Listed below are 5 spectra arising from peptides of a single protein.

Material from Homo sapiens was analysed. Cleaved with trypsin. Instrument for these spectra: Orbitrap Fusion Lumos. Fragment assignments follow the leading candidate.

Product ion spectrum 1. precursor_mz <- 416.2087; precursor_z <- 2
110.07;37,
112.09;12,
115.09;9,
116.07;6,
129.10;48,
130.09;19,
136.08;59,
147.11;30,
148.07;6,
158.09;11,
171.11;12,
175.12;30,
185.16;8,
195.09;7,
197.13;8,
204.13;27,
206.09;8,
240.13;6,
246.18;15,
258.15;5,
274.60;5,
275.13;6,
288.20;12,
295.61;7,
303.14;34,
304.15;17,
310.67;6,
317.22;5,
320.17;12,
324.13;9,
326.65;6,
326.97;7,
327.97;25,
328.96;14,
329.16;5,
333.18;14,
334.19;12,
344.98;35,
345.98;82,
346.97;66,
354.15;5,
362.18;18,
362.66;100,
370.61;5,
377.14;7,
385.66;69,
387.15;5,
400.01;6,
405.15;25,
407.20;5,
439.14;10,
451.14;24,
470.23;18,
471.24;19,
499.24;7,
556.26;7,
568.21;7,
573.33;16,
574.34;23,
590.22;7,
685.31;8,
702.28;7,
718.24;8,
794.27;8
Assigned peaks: y1-H2O at 129.10, immonium H at 110.07, y1 at 147.11, y1-NH3 at 130.09, a4 at 471.24, y4 at 470.23, b3 at 362.18, y5++ at 304.15, y3 at 333.18, a3 at 334.19, b6 at 685.31, a2 at 197.13, b5 at 556.26, b4 at 499.24, y2-H2O at 258.15, parent-H2O++ at 407.20
Top hit: [-17.0265]-QLHHGEK
ID confidence: 99%
Lower-ranked matches: none found

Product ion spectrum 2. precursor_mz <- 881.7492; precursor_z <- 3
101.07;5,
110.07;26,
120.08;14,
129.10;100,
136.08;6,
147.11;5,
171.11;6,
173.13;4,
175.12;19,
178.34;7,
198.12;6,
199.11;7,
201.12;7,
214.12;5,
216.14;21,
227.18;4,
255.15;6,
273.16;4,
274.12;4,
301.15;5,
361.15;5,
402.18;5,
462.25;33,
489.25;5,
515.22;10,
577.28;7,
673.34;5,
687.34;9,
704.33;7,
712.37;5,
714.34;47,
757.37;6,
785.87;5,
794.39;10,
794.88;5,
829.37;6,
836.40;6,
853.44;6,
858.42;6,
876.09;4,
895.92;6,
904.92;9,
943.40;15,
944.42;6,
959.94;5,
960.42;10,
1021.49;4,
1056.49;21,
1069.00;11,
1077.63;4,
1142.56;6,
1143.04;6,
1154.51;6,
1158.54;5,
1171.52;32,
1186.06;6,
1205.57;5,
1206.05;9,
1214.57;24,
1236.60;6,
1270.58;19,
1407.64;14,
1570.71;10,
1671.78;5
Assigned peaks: y5 at 714.34, y3 at 462.25, y9 at 1171.52, immonium H at 110.07, y20++ at 1214.57, b2 at 216.14, y8 at 1056.49, y10 at 1270.58, y1 at 175.12, y7 at 943.40, immonium F at 120.08, y11 at 1407.64, y17++ at 1069.00, y12 at 1570.71, y15-NH3++ at 960.42, b14++ at 794.39, y20-NH3++ at 1206.05, b12++ at 687.34, y14++ at 904.92, y4 at 577.28, SI internal at 201.12, b2-NH3 at 199.11, y11++ at 704.33, y18++ at 1142.56, b11 at 1236.60, immonium Y at 136.08, b2-H2O at 198.12, y6 at 829.37, y14-H2O++ at 895.92, y13++ at 836.40, b3-H2O at 255.15, y9-NH3 at 1154.51, y19++ at 1186.06, y20-H2O++ at 1205.57, y15-H2O++ at 959.94, y13 at 1671.78, immonium Q at 101.07, b5-H2O at 489.25, HTY internal at 402.18, y12++ at 785.87, parent-NH3+++ at 876.09, SI-CO internal at 173.13, b3 at 273.16
Top hit: SKGSFSIQHTYHVDINDHDWTR
ID confidence: 99%
Lower-ranked matches: none found

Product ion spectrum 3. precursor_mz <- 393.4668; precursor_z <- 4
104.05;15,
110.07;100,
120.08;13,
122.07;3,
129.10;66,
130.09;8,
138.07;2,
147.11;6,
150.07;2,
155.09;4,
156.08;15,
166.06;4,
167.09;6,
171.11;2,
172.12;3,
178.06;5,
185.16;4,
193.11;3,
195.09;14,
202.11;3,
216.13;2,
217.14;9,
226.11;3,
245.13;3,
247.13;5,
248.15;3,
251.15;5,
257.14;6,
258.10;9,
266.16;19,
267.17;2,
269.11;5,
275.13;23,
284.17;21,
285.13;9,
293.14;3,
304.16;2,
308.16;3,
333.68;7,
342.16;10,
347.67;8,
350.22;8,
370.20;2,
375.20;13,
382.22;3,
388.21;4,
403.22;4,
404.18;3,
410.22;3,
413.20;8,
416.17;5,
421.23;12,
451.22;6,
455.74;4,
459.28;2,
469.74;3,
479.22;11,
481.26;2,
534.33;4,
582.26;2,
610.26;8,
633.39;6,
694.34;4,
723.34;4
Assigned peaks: immonium H at 110.07, y1-H2O at 129.10, y2 at 284.17, y2-H2O at 266.16, immonium M at 104.05, immonium F at 120.08, y3 at 421.23, GHFH internal at 479.22, GHF internal at 342.16, b7++ at 413.20, b6++ at 347.67, VIH internal at 350.22, y1-NH3 at 130.09, y1 at 147.11, y5 at 633.39, FHM internal at 416.17, IHH internal at 388.21, b6 at 694.34, y3-H2O at 403.22, b4 at 410.22, a4 at 382.22, b8++ at 469.74, b2 at 216.13, HMIV internal at 481.26
Top hit: SKGHFHMIVIHHK
ID confidence: 99%
Lower-ranked matches: none found

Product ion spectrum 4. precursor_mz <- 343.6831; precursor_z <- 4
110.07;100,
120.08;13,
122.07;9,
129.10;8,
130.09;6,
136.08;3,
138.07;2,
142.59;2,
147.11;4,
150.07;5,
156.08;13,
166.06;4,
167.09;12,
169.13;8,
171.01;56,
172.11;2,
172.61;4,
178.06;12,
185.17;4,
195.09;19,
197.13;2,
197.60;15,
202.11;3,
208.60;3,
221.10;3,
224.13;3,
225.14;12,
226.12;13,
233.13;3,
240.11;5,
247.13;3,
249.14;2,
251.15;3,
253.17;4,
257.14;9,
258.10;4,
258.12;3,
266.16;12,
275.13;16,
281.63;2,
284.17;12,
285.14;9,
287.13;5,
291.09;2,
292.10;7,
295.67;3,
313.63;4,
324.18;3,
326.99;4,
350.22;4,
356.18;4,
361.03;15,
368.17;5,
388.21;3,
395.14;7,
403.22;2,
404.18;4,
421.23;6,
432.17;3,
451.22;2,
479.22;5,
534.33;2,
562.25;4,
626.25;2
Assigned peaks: immonium H at 110.07, b2 at 195.09, immonium F at 120.08, y2 at 284.17, y2-H2O at 266.16, a2 at 167.09, y1-H2O at 129.10, y3 at 421.23, y1-NH3 at 130.09, b4 at 479.22, b4++ at 240.11, b5-CH4SO at 562.25, b5++ at 313.63, y1 at 147.11, VIH internal at 350.22, IHH internal at 388.21, FHM[+15.9949] internal at 432.17, a4 at 451.22, y3-H2O at 403.22, y2++ at 142.59, b5 at 626.25
Top hit: GHFHM[+15.9949]IVIHHK
ID confidence: 99%
Lower-ranked matches: none found

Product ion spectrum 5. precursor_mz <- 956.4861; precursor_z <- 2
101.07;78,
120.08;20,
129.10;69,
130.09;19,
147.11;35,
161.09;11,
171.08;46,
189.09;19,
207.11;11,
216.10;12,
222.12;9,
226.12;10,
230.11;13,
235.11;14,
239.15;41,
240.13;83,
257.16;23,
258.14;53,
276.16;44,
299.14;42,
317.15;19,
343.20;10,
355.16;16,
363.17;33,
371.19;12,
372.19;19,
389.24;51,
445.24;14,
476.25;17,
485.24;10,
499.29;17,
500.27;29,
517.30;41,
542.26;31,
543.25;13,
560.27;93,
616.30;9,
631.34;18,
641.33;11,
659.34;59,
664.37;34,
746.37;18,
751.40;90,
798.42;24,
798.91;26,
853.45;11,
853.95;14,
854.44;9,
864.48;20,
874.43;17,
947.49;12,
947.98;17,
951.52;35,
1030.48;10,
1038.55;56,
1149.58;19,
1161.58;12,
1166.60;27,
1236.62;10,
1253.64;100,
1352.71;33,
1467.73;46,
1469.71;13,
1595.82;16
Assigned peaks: y11 at 1253.64, b5 at 560.27, y6 at 751.40, immonium Q at 101.07, y1-H2O at 129.10, b6 at 659.34, y9 at 1038.55, y2-H2O at 258.14, y3 at 389.24, b2-H2O at 171.08, y13 at 1467.73, b3-H2O at 299.14, y4 at 517.30, y1 at 147.11, y8 at 951.52, y5 at 664.37, y12 at 1352.71, SFQ internal at 363.17, b5-H2O at 542.26, y4-NH3 at 500.27, y10 at 1166.60, y14++ isotope at 798.91, y14++ at 798.42, QK internal at 257.16, immonium F at 120.08, y7 at 864.48, y10-NH3 at 1149.58, y1-NH3 at 130.09, b3 at 317.15, b2 at 189.09, a6 at 631.34, b7 at 746.37, parent-NH3++ at 947.98, b8 at 874.43, y4-H2O at 499.29, ISFQ internal at 476.25, y14 at 1595.82, b4 at 445.24, SF internal at 235.11, y15-H2O++ isotope at 853.95, TQ internal at 230.11, QIE internal at 371.19, b11 at 1161.58, SQ internal at 216.10, parent-H2O++ at 947.49, SF-CO internal at 207.11, b6-H2O at 641.33, a2 at 161.09, y15-H2O++ at 853.45, KDV internal at 343.20, b10-H2O at 1030.48, y11-NH3 at 1236.62
Top hit: STQKDVSQSSISFQIEK
ID confidence: 99%
Lower-ranked matches: none found

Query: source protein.
Semenogelin-2 (SEMG2, Q02383).

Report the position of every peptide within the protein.
SKGSFSIQHTYHVDINDHDWTR (59-80), SKGHFHMIVIHHK (119-131), GHFHMIVIHHK (121-131), QLHHGEK (297-303), STQKDVSQSSISFQIEK (484-500).

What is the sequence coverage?
Of 582 residues, they cover 59 (10%).